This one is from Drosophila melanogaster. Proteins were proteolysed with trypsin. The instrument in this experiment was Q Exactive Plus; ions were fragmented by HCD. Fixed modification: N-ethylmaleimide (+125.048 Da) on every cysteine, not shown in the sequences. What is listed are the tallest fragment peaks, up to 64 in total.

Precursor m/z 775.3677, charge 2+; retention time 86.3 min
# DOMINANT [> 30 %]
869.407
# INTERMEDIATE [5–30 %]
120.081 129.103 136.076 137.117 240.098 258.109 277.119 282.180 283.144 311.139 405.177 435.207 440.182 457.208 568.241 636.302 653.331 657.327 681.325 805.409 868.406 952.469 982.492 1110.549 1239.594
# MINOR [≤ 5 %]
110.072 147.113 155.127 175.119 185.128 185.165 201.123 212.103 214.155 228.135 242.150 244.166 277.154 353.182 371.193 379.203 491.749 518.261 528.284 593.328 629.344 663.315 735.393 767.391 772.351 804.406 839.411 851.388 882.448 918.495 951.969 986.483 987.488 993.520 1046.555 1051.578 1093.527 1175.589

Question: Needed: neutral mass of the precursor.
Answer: It comes to 1548.721 Da, via (m/z − 1.00728) × 2.

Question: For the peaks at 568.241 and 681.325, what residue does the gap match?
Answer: Gap: 113.084 | Match: leucine or isoleucine (L/I) | Residue mass: 113.084

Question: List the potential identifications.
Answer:
1. YFEQLPDEM[Oxidation]VPR[Label:13C(6)15N(4)] (confidence 0.99)

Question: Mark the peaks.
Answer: y1 at 185.13, y2 at 282.18, y4 at 528.28, y5 at 657.33, y6 at 772.35, y7 at 869.41, y7^2 at 435.21, y8 at 982.49, y8^2 at 491.75, y9 at 1110.55, y10 at 1239.59, b2 at 311.14, b3 at 440.18, b4 at 568.24, b5 at 681.33, y5-CH4SO at 593.33, y7-CH4SO at 805.41, y7-H2O at 851.39, y8-CH4SO at 918.50, y9-CH4SO at 1046.56, y9-NH3 at 1093.53, y10-CH4SO at 1175.59, b5-H2O at 663.32, a2 at 283.14, a5 at 653.33, int(QL-CO) at 214.16, int(EQ-H2O) at 240.10, int(QL) at 242.15, int(EQ) at 258.11, int(FE) at 277.12, int(EQL-H2O) at 353.18, int(EQL) at 371.19, int(FEQ) at 405.18, int(FEQL) at 518.26, Imm-F at 120.08, Imm-Y at 136.08

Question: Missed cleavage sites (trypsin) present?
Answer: Zero missed sites.